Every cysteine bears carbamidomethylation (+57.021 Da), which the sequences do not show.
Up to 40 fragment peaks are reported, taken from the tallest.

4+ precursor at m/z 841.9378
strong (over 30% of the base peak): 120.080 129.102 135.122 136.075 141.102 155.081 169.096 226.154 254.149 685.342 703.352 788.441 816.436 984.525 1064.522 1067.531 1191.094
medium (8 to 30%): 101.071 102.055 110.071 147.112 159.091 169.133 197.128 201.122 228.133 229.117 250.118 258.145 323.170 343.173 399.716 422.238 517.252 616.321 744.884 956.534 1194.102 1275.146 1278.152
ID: RTMAGVSLPAPGVPAWAREISDAQWEDVVQK
Posterior probability: 60%
Fragment assignments: 816.436 is b8, 685.342 is b7-H2O, 703.352 is b7, 1064.522 is y18 2+, 788.441 is a8, 254.149 is int PGV, 984.525 is b10, 129.102 is y1-H2O, 1191.094 is y21 2+, 159.091 is immonium W, 343.173 is b7-H2O 2+, 744.884 is y28 4+, 399.716 is b8-H2O 2+, 956.534 is a10, 101.071 is immonium Q, 422.238 is int PAPGV, 1275.146 is y23 2+, 517.252 is b5, 616.321 is b6, 147.112 is y1, 102.055 is immonium E, 228.133 is int AGV, 258.145 is y2-NH3, 323.170 is int PAPG

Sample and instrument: The sample material stems from Homo sapiens. Digestion was done with trypsin. MS/MS fragmentation: HCD.